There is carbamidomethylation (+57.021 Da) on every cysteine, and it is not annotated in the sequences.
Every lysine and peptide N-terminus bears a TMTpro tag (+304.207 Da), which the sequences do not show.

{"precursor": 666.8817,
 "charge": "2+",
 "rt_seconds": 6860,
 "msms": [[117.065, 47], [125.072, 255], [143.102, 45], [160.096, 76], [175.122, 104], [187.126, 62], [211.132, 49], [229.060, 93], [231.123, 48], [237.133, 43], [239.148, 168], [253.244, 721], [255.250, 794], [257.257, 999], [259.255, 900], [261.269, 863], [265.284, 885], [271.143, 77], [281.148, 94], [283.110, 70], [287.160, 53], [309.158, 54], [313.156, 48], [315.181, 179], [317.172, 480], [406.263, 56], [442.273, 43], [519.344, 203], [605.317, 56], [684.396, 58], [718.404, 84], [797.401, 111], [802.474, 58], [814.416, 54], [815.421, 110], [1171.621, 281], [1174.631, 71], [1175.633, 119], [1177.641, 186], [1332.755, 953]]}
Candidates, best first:
- TIPWLENR (high)
Mods: only the fixed ones; Formula: C55[13C]7H98N14[15N]2O16; Precursor error: -2.5 ppm; Matched intensity: 14%; Cleavages seen: 3 of 7; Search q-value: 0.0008
Marked peaks:
m/z 1332.755: p
m/z 519.344: b2
m/z 802.474: b4
m/z 406.263: b1
m/z 814.416: y6

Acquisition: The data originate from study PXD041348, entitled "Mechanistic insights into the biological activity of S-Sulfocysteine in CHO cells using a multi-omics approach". The biological source of the sample is Cricetulus griseus. Sample conditions: run type: fraction series; strain: CHO-K1 GS; material: cells; extract: tryptic peptides, high pH reversed-phase fraction; fraction: fraction 3. The proteins underwent trypsin digestion. Mass spectrometer: timsTOF Pro.